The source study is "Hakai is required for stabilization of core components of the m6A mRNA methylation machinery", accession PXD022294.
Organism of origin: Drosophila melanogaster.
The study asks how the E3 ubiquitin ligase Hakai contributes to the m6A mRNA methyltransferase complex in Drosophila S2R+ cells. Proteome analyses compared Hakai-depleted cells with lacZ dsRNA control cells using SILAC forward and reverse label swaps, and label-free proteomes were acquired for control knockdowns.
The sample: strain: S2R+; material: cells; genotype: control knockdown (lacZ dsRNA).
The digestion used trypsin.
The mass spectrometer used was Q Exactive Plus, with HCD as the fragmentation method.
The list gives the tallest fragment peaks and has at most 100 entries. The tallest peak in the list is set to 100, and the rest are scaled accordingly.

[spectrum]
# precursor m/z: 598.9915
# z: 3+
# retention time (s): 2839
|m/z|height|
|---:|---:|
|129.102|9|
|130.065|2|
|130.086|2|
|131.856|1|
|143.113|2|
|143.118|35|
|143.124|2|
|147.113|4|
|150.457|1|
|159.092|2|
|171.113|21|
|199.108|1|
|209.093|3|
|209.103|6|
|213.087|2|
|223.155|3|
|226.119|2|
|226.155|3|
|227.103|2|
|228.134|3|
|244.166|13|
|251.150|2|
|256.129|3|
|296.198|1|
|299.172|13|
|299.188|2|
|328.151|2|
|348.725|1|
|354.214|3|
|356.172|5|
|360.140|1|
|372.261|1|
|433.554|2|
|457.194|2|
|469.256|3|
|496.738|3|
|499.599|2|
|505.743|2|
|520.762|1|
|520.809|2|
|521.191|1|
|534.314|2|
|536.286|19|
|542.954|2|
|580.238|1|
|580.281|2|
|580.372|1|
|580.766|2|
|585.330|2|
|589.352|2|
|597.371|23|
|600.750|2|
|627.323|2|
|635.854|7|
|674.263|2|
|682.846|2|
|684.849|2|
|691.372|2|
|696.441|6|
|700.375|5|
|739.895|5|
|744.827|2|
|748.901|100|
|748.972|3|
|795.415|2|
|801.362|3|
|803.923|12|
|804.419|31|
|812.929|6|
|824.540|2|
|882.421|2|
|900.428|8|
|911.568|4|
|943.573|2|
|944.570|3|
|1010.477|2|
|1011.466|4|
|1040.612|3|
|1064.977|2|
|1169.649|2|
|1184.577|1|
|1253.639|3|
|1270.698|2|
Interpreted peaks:
  129.102 y1-H2O
  130.086 y1-NH3
  143.118 a2
  147.113 y1
  171.113 b2
  199.108 PE-CO internal
  209.093 PE-H2O internal
  226.119 QP internal
  226.155 y2-H2O
  227.103 PE internal
  228.134 VQ internal
  244.166 y2
  299.172 b3
  299.188 y5++
  328.151 PET internal
  348.725 y6++
  354.214 PQK internal
  360.140 ETE internal
  372.261 y3
  457.194 PETE internal
  520.809 y9++
  585.330 y10++
  597.371 y5
  635.854 y11++
  691.372 y12-H2O++
  696.441 y6
  700.375 y12++
  739.895 y13-H2O++
  748.901 y13++
  803.923 y14-H2O++
  804.419 y14-NH3++
  812.929 y14++
  824.540 y7
  911.568 y8
  1040.612 y9
  1169.649 y10
  1270.698 y11
Leading candidate: AVQPETEESKVPQKPK (0.99)
Modified residues: none; Elemental formula: C78H131N21O27; Cleavages seen: 13 of 15; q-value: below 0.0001; Protein match: Nuclear pore complex protein Nup214 (Nup214, Q9W1X4); Neutral mass: 1793.953 Da; Stretches of unproven order: A1-V2, P12-Q13